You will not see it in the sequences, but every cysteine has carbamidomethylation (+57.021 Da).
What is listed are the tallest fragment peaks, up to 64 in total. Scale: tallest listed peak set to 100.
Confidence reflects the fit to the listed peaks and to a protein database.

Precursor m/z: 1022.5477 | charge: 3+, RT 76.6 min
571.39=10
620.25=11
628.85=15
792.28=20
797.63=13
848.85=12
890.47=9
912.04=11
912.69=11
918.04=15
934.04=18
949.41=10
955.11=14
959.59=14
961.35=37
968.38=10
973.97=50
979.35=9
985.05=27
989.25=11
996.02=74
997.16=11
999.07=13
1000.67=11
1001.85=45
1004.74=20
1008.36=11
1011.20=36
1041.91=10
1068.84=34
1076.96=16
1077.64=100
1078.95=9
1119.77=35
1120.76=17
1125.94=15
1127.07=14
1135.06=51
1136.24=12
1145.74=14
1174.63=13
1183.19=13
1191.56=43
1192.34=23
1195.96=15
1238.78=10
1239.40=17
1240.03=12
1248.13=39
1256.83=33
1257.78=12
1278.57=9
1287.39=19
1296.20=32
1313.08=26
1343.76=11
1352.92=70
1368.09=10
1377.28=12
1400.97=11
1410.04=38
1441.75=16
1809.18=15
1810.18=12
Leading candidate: IAEQELLDASERVQ(deam)LLHTQNTSLINTK (90%)
Elemental formula: C131H221N37O47; Precursor mass error: +5.6 ppm; Cleavages seen: 17 of 26; Stretches of unproven order: E3-Q4, S10-E11, R12-L15, T18-Q19, T21-L23, T26-K27
Matched peaks:
571.39: b5 or y5-NH3
628.85: y11++
797.63: b7 or y14-H2O++
848.85: b15++
890.47: y8
934.04: y16++
961.35: y25+++
973.97: b17++ or b26+++
985.05: y26+++
1041.91: y18++
1077.64: y19++
1119.77: y10
1120.76: y10 M+1
1135.06: y20++
1145.74: b20++
1191.56: y21++
1248.13: y22++
1256.83: y11
1257.78: y11 M+1
1287.39: b23-H2O++
1296.20: b23++
1313.08: y23++
1343.76: b24-H2O++
1352.92: b24++
1400.97: b25-H2O++
1410.04: b25++
1441.75: y25++

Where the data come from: Source species: Mus musculus. Proteins were digested with trypsin. The instrument was LTQ Orbitrap Elite, and the fragmentation method was CID. Fragment masses are of low resolution, good to about 0.5 m/z.